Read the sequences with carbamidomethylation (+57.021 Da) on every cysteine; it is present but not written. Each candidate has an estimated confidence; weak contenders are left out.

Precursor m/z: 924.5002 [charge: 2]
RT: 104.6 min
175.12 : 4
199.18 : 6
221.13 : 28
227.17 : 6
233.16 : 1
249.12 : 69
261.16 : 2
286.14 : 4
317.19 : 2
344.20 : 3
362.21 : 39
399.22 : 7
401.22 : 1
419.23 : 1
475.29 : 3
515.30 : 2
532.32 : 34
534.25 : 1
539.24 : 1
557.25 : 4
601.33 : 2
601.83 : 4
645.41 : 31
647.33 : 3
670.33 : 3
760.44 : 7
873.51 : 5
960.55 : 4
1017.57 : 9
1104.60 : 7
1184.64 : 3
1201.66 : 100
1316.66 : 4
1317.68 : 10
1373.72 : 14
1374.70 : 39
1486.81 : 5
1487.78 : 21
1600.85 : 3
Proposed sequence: TFILGDPSGSLDIPFLR
Posterior probability: 99%
Other possibilities: none in contention
PTMs: none | Error: +1.6 ppm | Explained intensity: 81% | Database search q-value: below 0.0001 | Observed mass: 1846.986 Da | Order not fixed by the main ion series: T1-F2, G5-D6, P14-L16
Marked peaks:
y_11 1201.66
b_2 249.12
b_3 362.21
y_4 532.32
y_5 645.41
a_2 221.13
y_13 1373.72
y_9 1017.57
ILGD internal 399.22
y_6 760.44
y_10 1104.60
IL internal 227.17
IL-28 internal 199.18
y_7 873.51
PSGSLD internal 557.25
b_13 1316.66
y_1 175.12
LGD internal 286.14
y_8 960.55
b_6 647.33
y_11-17 1184.64
b_4 475.29
b_3-18 344.20
y_11(2+) 601.33
FI internal 261.16
y_4-17 515.30
FI-28 internal 233.16

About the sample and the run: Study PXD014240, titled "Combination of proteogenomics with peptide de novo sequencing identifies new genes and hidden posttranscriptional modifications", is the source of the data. This one is from Sordaria macrospora. Recorded for this sample: strain: R19027 (wild type); genotype: wild type; genome: PRJNA391581; material: mycelium; time: 7 days; medium: BMM liquid medium; method: trypsin digestion, pH 8. Enzyme used for proteolysis: trypsin.